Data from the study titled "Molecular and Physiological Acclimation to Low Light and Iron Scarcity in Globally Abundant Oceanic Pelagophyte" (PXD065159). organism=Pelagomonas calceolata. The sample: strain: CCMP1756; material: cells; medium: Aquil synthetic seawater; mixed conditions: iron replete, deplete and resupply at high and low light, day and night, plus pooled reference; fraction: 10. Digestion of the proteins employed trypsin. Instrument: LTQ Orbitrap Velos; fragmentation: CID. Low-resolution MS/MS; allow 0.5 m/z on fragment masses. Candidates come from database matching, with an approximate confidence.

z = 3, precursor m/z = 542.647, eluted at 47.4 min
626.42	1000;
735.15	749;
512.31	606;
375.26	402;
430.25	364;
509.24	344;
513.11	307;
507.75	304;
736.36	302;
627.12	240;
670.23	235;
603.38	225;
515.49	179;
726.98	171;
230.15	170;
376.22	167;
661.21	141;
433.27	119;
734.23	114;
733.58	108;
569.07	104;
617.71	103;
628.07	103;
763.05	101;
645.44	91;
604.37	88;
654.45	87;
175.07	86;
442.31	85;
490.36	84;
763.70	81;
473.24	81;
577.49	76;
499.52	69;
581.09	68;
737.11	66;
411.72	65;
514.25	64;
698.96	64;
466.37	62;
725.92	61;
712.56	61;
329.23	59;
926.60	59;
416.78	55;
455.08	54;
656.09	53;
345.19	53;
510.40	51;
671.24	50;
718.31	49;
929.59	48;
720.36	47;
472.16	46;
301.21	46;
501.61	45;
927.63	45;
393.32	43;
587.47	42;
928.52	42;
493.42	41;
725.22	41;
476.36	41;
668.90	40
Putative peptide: [+229.1629]-YK[+229.1629]ASDIDSLR, probability 0.99
Molecular formula: C66[13C]8H122N16[15N]2O22
Calculated mass: 1624.9190 Da
Intensity explained: 35%
Precursor neutral mass: 1624.919 Da
Peak annotations:
175.07,y1
375.26,y3
393.32,b1
472.16,y4-18
473.24,y4-17
490.36,y4
512.31,b5^2
569.07,b6^2
603.38,y5
604.37,y5+i
626.42,b7^2
670.23,b8^2
718.31,y6
733.58,b2-17